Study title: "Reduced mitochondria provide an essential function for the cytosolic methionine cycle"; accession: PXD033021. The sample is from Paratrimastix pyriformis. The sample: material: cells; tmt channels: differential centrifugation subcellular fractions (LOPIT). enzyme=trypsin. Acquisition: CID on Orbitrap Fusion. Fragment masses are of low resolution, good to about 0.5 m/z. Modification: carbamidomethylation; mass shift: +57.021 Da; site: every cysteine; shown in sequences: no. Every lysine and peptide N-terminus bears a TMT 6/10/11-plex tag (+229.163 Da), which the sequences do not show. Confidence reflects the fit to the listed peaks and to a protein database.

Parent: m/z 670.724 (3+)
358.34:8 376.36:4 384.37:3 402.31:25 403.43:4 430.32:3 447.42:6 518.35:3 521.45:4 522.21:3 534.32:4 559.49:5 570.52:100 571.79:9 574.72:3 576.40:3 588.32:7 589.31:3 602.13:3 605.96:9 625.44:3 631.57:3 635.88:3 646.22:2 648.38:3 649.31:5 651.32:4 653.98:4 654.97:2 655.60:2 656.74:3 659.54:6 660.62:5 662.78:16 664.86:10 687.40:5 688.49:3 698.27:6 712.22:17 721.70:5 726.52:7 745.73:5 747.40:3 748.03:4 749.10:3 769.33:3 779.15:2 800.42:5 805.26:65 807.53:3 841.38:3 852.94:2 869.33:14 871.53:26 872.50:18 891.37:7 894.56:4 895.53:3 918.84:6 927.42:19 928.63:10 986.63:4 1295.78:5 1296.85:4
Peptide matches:
* SLERPVIDALVADQVR 0.99
Calculated mass: 2009.1472 Da
Intensity explained: 66%
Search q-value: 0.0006
Protein: Ubiquitin carboxyl-terminal hydrolase (PAPYR_1469, A0ABQ8UTS0)
Position in protein: 441-456
Species: Paratrimastix pyriformis
Measured neutral mass: 2009.150 Da
Fragment assignments: [(402.31, "y3"), (403.43, "y3 isotope"), (430.32, "b2"), (570.52, "b8(2+)"), (588.32, "y5"), (589.31, "y5 isotope"), (605.96, "b9(2+)"), (648.38, "y12(2+)"), (662.78, "b10(2+)"), (664.86, "prec-18(3+)"), (687.40, "y6"), (712.22, "b11(2+)"), (726.52, "y13(2+)"), (800.42, "y7"), (805.26, "b13(2+)"), (869.33, "b14(2+)"), (871.53, "y8"), (872.50, "y8 isotope"), (894.56, "b6-17"), (986.63, "y9"), (1295.78, "y12"), (1296.85, "y12 isotope")]